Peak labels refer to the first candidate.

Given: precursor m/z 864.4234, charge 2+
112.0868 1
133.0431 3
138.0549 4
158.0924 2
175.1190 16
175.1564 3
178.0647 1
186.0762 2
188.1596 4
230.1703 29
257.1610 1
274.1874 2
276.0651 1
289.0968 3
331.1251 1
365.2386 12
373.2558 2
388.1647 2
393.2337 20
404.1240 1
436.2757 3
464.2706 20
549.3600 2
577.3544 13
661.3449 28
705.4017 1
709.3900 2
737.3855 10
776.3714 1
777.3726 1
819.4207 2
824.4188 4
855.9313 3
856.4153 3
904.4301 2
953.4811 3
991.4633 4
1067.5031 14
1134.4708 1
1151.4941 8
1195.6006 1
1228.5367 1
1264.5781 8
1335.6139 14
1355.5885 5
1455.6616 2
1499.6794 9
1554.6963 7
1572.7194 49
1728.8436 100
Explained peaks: 112.0868 -> Imm-R-NH3; 133.0431 -> Imm-C(cam); 158.0924 -> y1-NH3; 175.1190 -> y1; 230.1703 -> tag ion; 257.1610 -> y2-NH3; 274.1874 -> y2; 276.0651 -> internal DC[Carbamidomethyl]; 289.0968 -> internal C[Carbamidomethyl]Q; 331.1251 -> internal SQD; 365.2386 -> a1; 373.2558 -> y3; 388.1647 -> internal C[Carbamidomethyl]QV; 393.2337 -> b1; 404.1240 -> internal QDC[Carbamidomethyl]; 436.2757 -> a2; 464.2706 -> b2; 549.3600 -> a3; 577.3544 -> b3; 661.3449 -> y5; 709.3900 -> a4; 737.3855 -> b4; 776.3714 -> y6; 824.4188 -> b5; 904.4301 -> y7; 991.4633 -> y8; 1067.5031 -> b7; 1134.4708 -> y9-NH3; 1151.4941 -> y9; 1264.5781 -> y10; 1335.6139 -> y11; 1355.5885 -> b9
Candidate sequences: {"[TMT6plex]-YALC[Carbamidomethyl]SQDC[Carbamidomethyl]QVVR": "99%"}
PTMs: a TMT 6/10/11-plex tag on the N-terminus, carbamidomethylation on C4 and carbamidomethylation on C8
Elemental formula: C69[13C]4H119N20[15N]O23S2
Precursor error: -0.6 ppm
Protein: Mucin-5AC (MUC5AC, P98088)
Position in protein: 4809-4820

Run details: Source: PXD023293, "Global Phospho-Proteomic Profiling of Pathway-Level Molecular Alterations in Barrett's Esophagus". Sample from Homo sapiens. The sample: material: esophageal biopsy; multiplexed: Barrett's esophagus, paired adjacent normal and non-Barrett's control biopsies. Proteolytic enzyme: trypsin. Measurements were performed with Q Exactive HF-X as the instrument. Charge deconvolution was applied to those fragments whose charge was readable.